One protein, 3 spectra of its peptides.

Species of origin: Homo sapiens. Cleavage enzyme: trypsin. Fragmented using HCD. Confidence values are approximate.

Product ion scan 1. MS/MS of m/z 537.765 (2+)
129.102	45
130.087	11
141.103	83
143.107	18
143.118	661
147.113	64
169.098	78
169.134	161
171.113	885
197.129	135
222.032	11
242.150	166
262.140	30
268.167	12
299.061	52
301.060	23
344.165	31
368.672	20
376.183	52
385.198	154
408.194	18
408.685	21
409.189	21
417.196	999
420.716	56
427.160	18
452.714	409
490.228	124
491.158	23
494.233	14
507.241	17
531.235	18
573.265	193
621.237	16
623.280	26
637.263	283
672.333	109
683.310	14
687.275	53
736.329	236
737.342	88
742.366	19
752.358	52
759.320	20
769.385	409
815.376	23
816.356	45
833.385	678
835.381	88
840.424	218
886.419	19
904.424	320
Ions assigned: 147.113 [y1] | 262.140 [y2] | 376.183 [y3] | 490.228 [y4] | 637.263 [y5] | 736.329 [y6] | 368.672 [y6 2+] | 833.385 [y7] | 417.196 [y7 2+] | 904.424 [y8] | 452.714 [y8 2+] | 171.113 [b2] | 242.150 [b3] | 129.102 [y1-H2O] | 130.087 [y1-NH3] | 573.265 [y5-CH4SO] | 672.333 [y6-CH4SO] | 769.385 [y7-CH4SO] | 815.376 [y7-H2O] | 816.356 [y7-NH3] | 385.198 [y7-CH4SO 2+] | 408.194 [y7-H2O 2+] | 408.685 [y7-NH3 2+] | 840.424 [y8-CH4SO] | 886.419 [y8-H2O] | 420.716 [y8-CH4SO 2+] | 143.118 [a2] | 141.103 [int. AP-CO] | 169.098 [int. AP] | 169.134 [int. PV-CO] | 197.129 [int. PV] | 268.167 [int. VAP] | 344.165 [int. PVM(+15.99)] | 491.158 [int. M(+15.99)NND] | 687.275 [int. PVM(+15.99)NND] | 409.189 [y7-NH3 2+ iso1]
Ranked matches:
- AVAPVM(+15.99)NNDK [very strong, 99%]

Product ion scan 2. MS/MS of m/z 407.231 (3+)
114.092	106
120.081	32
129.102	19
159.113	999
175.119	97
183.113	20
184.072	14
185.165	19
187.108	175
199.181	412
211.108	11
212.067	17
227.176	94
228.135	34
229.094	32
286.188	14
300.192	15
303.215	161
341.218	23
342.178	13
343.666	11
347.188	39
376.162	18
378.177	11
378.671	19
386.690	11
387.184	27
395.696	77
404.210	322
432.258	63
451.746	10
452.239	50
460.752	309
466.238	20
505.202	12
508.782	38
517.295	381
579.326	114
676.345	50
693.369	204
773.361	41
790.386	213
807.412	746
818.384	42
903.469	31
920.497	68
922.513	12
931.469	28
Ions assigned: 175.119 [y1] | 303.215 [y2] | 432.258 [y3] | 579.326 [y4] | 693.369 [y5] | 347.188 [y5 2+] | 807.412 [y6] | 404.210 [y6 2+] | 920.497 [y7] | 460.752 [y7 2+] | 517.295 [y8 2+] | 187.108 [b2] | 300.192 [b3] | 286.188 [y2-NH3] | 676.345 [y5-NH3] | 790.386 [y6-NH3] | 395.696 [y6-NH3 2+] | 903.469 [y7-NH3] | 451.746 [y7-H2O 2+] | 452.239 [y7-NH3 2+] | 508.782 [y8-NH3 2+] | 159.113 [a2] | 199.181 [int. LI-CO] | 227.176 [int. LI] | 228.135 [int. IN] | 229.094 [int. NN] | 341.218 [int. LIN] | 342.178 [int. INN] | 376.162 [int. NNF] | 505.202 [int. NNFE] | 120.081 [immonium F]
Ranked matches:
- SVLINNFEKR [very strong, 99%]

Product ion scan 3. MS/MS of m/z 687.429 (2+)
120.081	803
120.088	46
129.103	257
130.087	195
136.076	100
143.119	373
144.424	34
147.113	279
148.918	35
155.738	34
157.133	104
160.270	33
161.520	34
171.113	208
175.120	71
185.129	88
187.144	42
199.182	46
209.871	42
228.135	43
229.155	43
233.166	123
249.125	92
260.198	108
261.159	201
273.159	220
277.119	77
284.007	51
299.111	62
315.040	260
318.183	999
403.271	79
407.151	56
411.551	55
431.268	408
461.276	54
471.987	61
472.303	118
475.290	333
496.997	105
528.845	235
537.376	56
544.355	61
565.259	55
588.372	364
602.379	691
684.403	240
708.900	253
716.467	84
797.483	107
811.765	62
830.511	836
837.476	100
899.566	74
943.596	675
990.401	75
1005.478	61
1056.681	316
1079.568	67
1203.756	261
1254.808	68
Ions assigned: 147.113 [y1] | 260.198 [y2] | 475.290 [y4] | 588.372 [y5] | 716.467 [y6] | 830.511 [y7] | 943.596 [y8] | 472.303 [y8 2+] | 1056.681 [y9] | 528.845 [y9 2+] | 1203.756 [y10] | 602.379 [y10 2+] | 171.113 [b2] | 318.183 [b3] | 431.268 [b4] | 544.355 [b5] | 899.566 [b8] | 129.103 [y1-H2O] | 130.087 [y1-NH3] | 143.119 [a2] | 403.271 [a4] | 228.135 [int. IN] | 233.166 [int. IF-CO] | 261.159 [int. IF] | 120.081 [immonium F]
Ranked matches:
- GIFLINKLSQIK [very strong, 99%]

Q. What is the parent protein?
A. Polyglutamylase complex subunit TTLL1 (TTLL1, O95922).

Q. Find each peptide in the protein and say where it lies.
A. SVLINNFEKR (14-23), GIFLINKLSQIK (147-158), AVAPVMNNDK (295-304).

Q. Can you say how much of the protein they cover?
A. Residue count: 32 covered of 423 total (8%).